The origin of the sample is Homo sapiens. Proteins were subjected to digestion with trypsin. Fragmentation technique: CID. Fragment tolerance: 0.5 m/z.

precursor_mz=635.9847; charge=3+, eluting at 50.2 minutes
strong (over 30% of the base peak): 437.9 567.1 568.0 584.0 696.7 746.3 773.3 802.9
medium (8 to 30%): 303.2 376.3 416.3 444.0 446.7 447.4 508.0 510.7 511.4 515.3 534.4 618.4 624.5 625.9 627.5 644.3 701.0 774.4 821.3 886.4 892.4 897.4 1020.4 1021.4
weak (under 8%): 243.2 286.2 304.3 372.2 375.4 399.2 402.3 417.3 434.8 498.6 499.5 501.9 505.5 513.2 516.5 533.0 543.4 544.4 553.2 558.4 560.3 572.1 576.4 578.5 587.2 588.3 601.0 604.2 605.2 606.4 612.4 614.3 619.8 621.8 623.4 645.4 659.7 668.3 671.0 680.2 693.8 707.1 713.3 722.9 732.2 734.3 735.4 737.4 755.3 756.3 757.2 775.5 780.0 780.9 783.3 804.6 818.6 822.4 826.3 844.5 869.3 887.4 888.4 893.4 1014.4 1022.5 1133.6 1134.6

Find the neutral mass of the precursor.
1904.932 Da, the result of (m/z minus 1.00728) times 3.

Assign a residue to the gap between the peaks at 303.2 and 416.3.
Spacing 113.1 -> leucine or isoleucine (L/I), residue mass 113.1.

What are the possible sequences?
[TMT6plex]-MDEESAQIEEVLQR
Chance of being right: 99%

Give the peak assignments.
746.3: b11 2+
802.9: b12 2+
696.7: b10 2+
773.3: y6 or y13 2+
567.1: b8 2+
416.3: y3
1020.4: b7
303.2: y2
510.7: b7 2+
534.4: y9-H2O 2+
644.3: y5
1021.4: b7 isotope
446.7: b6 2+
515.3: y4
508.0: y8 2+
892.4: b6
821.3: b5
444.0: y7 2+
886.4: y7
734.3: b4
417.3: y3 isotope
645.4: y5 isotope
893.4: b6 isotope
1133.6: b8
516.5: y4 isotope
822.4: b5 isotope
605.2: b3
1134.6: b8 isotope
735.4: b4 isotope

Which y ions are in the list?
y2, y3, y4, y5, y7 and y8.

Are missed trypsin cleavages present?
None were missed.